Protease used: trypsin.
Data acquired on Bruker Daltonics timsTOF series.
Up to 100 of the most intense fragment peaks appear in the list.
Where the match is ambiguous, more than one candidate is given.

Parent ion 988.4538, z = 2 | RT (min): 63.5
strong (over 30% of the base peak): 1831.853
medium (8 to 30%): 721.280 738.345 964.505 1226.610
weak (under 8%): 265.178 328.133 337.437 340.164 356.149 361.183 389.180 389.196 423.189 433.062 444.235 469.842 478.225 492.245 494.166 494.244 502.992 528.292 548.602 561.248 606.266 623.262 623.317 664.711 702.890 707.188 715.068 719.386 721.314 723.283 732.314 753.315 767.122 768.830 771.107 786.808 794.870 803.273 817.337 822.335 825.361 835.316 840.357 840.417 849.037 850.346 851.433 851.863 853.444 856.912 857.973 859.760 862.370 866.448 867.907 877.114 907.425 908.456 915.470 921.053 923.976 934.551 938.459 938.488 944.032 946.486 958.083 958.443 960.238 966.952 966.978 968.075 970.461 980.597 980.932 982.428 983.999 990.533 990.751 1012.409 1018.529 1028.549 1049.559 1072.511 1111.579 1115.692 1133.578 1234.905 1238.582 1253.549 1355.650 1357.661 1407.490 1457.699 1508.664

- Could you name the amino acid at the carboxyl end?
  Residue: arginine (R).

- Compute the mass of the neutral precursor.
  By the relation M = (m/z − 1.00728) × 2, M is 1974.893 Da.

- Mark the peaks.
  y5	623.317
y6	738.345
y7	851.433
y8	964.505
y9	1111.579
y10	1226.610
y11	1355.650
y14++	867.907
y15	1831.853
b3	389.180
b8	1012.409
b10	1238.582
y6-NH3	721.314
y8-H2O	946.486
y15-H2O++	907.425
b6-H2O	732.314
a3	361.183

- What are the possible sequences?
  [+43.0058]-TPFMTEDFLLDTEFAR
Estimated confidence: probable